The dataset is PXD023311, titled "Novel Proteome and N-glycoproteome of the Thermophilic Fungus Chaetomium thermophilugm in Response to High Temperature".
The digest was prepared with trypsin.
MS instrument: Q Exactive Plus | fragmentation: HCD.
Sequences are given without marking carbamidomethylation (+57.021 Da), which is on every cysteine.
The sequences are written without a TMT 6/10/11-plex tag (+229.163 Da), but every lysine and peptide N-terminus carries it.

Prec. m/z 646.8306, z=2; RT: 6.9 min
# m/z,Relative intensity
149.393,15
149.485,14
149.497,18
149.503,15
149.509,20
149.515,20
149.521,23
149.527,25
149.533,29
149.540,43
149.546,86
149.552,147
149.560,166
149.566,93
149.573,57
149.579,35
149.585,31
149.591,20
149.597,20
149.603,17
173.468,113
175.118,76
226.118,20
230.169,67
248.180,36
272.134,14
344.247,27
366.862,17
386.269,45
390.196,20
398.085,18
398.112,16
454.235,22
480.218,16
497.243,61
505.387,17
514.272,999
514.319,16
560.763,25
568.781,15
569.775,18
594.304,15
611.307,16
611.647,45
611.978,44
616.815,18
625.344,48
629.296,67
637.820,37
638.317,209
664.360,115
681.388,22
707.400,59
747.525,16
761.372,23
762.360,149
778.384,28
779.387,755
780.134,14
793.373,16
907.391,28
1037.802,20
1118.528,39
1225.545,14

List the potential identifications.
RYDDPQNR
How sure: probable

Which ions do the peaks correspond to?
y1+ (175.118), int PQ (226.118), whole tag (230.169), y2-NH3+ (272.134), b1+ (386.269), b4++ (390.196), y4-NH3+ (497.243), y4+ (514.272), y5+ (629.296), precursor-H2O++ (637.820), precursor-NH3++ (638.317), b3+ (664.360), b4-H2O+ (761.372), b4-NH3+ (762.360), b4+ (779.387), y7+ (907.391), b7+ (1118.528)

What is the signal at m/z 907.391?
Assignment for m/z 907.391: y7+, i.e. the last 7 residues (YDDPQNR), charge 1+.

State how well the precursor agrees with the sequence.
Expected m/z 646.8309; deviation -0.4 ppm.

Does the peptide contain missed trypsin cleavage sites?
Missed sites: 1, after R1.

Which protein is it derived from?
UBX domain-containing protein (CTHT_0069140, G0SH90, Chaetomium thermophilum), residues 194 to 201.